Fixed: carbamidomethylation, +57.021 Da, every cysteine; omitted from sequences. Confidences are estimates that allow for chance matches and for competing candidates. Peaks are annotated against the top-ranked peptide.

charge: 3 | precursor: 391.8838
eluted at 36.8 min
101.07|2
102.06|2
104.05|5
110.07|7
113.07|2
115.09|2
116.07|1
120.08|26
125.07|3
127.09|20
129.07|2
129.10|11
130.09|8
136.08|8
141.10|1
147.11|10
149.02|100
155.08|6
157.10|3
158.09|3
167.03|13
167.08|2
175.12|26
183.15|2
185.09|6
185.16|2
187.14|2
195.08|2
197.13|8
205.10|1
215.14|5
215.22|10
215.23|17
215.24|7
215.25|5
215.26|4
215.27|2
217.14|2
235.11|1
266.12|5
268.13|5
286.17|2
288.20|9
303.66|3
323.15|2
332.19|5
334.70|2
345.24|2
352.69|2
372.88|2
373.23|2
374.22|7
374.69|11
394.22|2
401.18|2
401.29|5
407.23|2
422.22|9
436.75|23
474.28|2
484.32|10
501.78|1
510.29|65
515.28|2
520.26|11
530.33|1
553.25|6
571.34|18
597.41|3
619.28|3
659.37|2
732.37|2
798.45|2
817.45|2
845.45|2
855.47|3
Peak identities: {"y1": 175.12, "y2": 288.20, "y3": 401.29, "y4": 530.33, "y5": 659.37, "y7++": 436.75, "y8++": 510.29, "y9+++": 372.88, "b2": 155.08, "b5": 515.28, "y1-NH3": 158.09, "y6-NH3": 798.45, "y7-NH3": 855.47, "y8-NH3++": 501.78, "a2": 127.09, "immonium E": 102.06, "immonium F": 120.08}
Match: GPFGREELLR
Estimated probability: 99%
Other candidates: none found
Formula: C52H84N16O15
Error: -0.5 ppm
Intensity explained: 35%
Protein: Rho guanine nucleotide exchange factor 2 (ARHGEF2, Q92974)
Location: 461-470
Taxon: Homo sapiens
Precursor neutral mass: 1172.630 Da

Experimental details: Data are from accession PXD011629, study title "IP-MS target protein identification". Sample conditions: material: SDS-PAGE gel band of immunoprecipitate; treatment: immunoprecipitation with monoclonal antibody; extract: antibody pull-down, in-gel digest. enzyme=trypsin. Fragmentation: HCD.